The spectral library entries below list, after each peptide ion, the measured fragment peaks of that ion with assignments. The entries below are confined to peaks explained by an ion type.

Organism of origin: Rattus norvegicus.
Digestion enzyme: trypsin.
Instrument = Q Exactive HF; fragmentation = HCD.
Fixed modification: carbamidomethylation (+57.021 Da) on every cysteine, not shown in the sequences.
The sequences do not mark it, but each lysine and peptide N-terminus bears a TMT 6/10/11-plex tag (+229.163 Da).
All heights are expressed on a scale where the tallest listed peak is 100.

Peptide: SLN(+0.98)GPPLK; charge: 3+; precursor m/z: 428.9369
mass=230.171;height=42 <intact tag>
mass=293.711;height=8 <y3++>
mass=317.202;height=16 <b1>
mass=342.237;height=10 <y4++>
mass=376.276;height=100 <y1>
mass=402.288;height=8 <a2>
mass=489.361;height=23 <y2>
mass=545.316;height=13 <b3>
mass=574.339;height=10 <a4>
mass=584.321;height=6 <b4-H2O>
mass=586.415;height=62 <y3>
mass=602.336;height=85 <b4>
How sure: 98%